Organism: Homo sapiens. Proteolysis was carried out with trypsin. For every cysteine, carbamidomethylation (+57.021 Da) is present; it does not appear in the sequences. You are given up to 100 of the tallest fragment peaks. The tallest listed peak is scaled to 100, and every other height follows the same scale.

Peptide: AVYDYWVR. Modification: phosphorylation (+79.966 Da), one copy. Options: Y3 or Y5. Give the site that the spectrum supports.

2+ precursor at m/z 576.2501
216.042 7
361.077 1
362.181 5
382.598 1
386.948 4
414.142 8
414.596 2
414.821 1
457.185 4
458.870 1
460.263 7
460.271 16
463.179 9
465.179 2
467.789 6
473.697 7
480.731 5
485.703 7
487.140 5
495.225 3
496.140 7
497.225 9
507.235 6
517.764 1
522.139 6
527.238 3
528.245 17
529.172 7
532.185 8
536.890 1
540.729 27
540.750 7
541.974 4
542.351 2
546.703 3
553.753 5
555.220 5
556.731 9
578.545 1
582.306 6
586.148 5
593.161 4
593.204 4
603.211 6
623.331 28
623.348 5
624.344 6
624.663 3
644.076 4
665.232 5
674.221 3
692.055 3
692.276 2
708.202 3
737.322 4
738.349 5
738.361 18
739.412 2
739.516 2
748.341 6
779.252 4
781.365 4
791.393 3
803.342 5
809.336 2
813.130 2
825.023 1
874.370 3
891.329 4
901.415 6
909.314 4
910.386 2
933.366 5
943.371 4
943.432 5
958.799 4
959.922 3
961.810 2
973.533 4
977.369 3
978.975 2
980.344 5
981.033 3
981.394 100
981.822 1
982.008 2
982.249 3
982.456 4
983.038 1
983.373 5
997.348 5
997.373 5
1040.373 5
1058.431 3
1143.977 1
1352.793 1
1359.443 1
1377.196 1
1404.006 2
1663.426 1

The peptide is AVY(+79.97)DYWVR, with the modification on Y3. Y3 accounts for b3 at 414.142, y4 at 623.331 and y5 at 738.361, which Y5 cannot do.

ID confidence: firm, 99%
Ions assigned: 216.042 [Imm-Y(ph)] | 414.142 [b3] | 460.263 [y3] | 465.179 [int. DYW] | 529.172 [b4] | 540.729 [y7++] | 623.331 [y4] | 674.221 [b5-H2O] | 708.202 [int. Y(+79.97)DYW] | 738.361 [y5] | 977.369 [b7] | 981.394 [y6]